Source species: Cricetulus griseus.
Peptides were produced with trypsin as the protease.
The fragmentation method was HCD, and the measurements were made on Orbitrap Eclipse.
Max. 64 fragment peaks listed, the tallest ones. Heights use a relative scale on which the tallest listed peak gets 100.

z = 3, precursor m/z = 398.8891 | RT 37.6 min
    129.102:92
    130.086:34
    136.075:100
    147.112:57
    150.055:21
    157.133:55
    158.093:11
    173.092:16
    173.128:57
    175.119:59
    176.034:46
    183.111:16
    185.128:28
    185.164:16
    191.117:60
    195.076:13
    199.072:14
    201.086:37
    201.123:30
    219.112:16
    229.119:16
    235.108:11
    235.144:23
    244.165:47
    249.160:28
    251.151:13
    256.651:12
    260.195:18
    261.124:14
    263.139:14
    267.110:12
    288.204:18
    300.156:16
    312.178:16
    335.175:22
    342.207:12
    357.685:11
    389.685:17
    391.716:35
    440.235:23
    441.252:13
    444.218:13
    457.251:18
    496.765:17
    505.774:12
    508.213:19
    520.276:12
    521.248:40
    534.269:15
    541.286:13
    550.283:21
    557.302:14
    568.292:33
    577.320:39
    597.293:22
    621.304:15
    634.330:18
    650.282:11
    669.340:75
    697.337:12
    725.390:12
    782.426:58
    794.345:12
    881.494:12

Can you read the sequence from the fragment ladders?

With m/z 398.8891 and charge 3+, the precursor has a neutral mass of 1193.645 Da.

y-ion ladder, read starting at the C-terminus, from H2O plus a proton (19.018):
y1 175.119: +156.101 = R
y2 312.178: +137.059 = H
y3 440.235: +128.057 = Q
y4 568.292: +128.057 = Q
y5 669.340: +101.048 = T
y6 782.426: +113.086 = L/I
y7 881.494: +99.068 = V
Remainder from the last y ion to MH+: 313.16 = a gap, left open

Partial sequence: [gap 313.16]VLTQQHR. L = Leu or Ile.

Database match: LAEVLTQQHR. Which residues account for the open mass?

313.16 Da is LAE, whose residues add up to 313.164.
The peptide's calculated mass is 1193.652 Da.

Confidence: 99%
Peak identities: y(1) = 175.119; y(2) = 312.178; y(3) = 440.235; y(4) = 568.292; y(5) = 669.340; y(5)(2+) = 335.175; y(6) = 782.426; y(6)(2+) = 391.716; y(7) = 881.494; y(7)(2+) = 441.252; y(8)(2+) = 505.774; y(9)(2+) = 541.286; b(2) = 185.128; y(1)-NH3 = 158.093; y(4)-H2O = 550.283; y(8)-H2O(2+) = 496.765; a(2) = 157.133; int(AEV) = 300.156